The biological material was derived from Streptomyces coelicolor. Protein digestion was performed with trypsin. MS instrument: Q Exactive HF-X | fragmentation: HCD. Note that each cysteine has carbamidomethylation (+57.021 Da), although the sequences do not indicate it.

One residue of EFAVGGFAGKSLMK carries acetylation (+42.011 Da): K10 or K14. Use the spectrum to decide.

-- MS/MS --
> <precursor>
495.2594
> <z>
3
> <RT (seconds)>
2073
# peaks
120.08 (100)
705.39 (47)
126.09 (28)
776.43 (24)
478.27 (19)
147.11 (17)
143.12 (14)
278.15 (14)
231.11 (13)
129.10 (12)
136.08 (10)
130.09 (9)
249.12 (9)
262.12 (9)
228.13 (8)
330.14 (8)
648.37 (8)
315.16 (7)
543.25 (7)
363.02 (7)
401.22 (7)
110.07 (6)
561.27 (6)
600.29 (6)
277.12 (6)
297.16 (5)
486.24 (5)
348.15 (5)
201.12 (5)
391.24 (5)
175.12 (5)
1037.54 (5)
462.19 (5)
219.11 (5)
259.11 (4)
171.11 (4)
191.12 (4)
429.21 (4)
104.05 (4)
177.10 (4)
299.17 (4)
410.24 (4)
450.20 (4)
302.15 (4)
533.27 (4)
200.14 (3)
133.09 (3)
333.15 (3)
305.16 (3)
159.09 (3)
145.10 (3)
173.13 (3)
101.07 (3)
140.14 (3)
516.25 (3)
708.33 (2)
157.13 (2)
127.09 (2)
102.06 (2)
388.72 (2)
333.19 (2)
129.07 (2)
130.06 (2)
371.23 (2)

The location is K10: EFAVGGFAGK[+42.0106]SLMK. Ion evidence (y1 at 147.11, y2 at 278.15 and y4 at 478.27) fits K10, not K14.

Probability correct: 0.99
Peak identities:
ion	m/z
internal AG-28	101.07
a1	102.06
immonium M	104.05
immonium F	120.08
immonium K(ac)-17	126.09
internal AG	129.07
y1-18	129.10
y1-17	130.09
immonium K(ac)	143.12
y1	147.11
internal AV	171.11
internal SL-28	173.13
internal FA-28	191.12
internal GK[+42.0106]-28	200.14
internal SL	201.12
internal FA	219.11
internal GK[+42.0106]	228.13
a2	249.12
b2-18	259.11
internal GGF	262.12
b2	277.12
y2	278.15
internal GK[+42.0106]S-18	297.16
internal AGK[+42.0106]	299.17
internal GK[+42.0106]S	315.16
b3-18	330.14
internal GGFA	333.15
b3	348.15
internal K[+42.0106]SL	371.23
y7^2	388.72
y3	391.24
b4-18	429.21
y4	478.27
b5-18	486.24
a6	533.27
b6-18	543.25
b6	561.27
y5	648.37
y6	705.39
b7	708.33
y7	776.43
y10	1037.54